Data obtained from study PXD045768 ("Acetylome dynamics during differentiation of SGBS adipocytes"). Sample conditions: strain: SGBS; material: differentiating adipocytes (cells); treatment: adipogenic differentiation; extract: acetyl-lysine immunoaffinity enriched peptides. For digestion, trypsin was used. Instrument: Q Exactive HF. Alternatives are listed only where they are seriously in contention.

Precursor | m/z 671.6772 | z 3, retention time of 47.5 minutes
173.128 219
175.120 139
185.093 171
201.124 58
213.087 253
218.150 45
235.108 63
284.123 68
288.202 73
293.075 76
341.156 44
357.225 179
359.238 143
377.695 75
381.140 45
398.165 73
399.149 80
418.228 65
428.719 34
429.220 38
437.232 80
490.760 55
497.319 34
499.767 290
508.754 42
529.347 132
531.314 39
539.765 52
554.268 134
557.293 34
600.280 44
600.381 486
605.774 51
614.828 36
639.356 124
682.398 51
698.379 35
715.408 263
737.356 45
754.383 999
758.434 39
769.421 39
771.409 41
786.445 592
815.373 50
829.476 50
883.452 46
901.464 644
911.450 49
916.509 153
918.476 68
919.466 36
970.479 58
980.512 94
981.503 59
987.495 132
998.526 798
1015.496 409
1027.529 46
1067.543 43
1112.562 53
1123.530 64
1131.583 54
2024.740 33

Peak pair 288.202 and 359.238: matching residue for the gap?
Peak-to-peak difference 71.036; matches alanine (A), residue mass 71.037.

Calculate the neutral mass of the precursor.
It comes to 2012.010 Da, via (m/z − 1.00728) × 3.

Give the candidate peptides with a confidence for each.
TVRPANDFNPDADAK(+42.01)ALR
Confidence: 0.99

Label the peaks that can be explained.
175.120 = y1, 288.202 = y2, 359.238 = y3, 529.347 = y4, 600.381 = y5, 715.408 = y6, 786.445 = y7, 998.526 = y9, 499.767 = y9++, 201.124 = b2, 357.225 = b3, 639.356 = b6, 754.383 = b7, 377.695 = b7++, 1015.496 = b9, 698.379 = y6-NH3, 769.421 = y7-NH3, 980.512 = y9-H2O, 981.503 = y9-NH3, 490.760 = y9-H2O++, 737.356 = b7-NH3, 605.774 = b11-NH3++, 911.450 = b17-NH3++, 173.128 = a2, 987.495 = a9, 185.093 = internal-PD-CO, 213.087 = internal-PD, 284.123 = internal-PDA, 398.165 = internal-PAND, 399.149 = internal-PDAD

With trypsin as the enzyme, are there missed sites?
No, none.

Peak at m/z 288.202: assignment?
You are looking at y2 at m/z 288.202, which corresponds to the last 2 residues (LR), charge 1+.

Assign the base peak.
The signal at m/z 754.383 is annotated b7: the first 7 residues (TVRPAND), charge 1+.

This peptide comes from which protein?
Annexin A6 (ANXA6, P08133), residues 356 to 373.